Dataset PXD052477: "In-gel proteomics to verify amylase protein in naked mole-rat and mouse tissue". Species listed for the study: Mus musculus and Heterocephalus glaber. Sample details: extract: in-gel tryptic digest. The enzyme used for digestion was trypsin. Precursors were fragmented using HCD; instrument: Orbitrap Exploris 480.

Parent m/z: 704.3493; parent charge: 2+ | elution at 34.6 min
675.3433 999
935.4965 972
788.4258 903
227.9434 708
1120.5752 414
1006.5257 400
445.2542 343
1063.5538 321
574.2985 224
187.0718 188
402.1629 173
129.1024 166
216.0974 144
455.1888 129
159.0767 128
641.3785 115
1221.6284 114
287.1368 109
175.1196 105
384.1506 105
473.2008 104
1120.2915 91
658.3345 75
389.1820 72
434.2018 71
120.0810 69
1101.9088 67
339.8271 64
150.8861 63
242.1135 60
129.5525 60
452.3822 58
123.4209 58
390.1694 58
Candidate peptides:
1. ADTGGAFLTEGGGVR (confidence 99%)
Modifications: none
Precursor mass error: +3.6 ppm
Share of listed intensity explained: 77%
Order taken from the database: A1-D2, G11-V14
Ion assignments: immonium F = 120.08, a2 = 159.08, y1 = 175.12, b2 = 187.07, internal TGG = 216.10, internal TGGA = 287.14, b5-18 = 384.15, b5 = 402.16, y5 = 445.25, b6-18 = 455.19, b6 = 473.20, y6 = 574.30, y7 = 675.34, y8 = 788.43, y9 = 935.50, y10 = 1006.53, y11 = 1063.55, y12 = 1120.58, y13 = 1221.63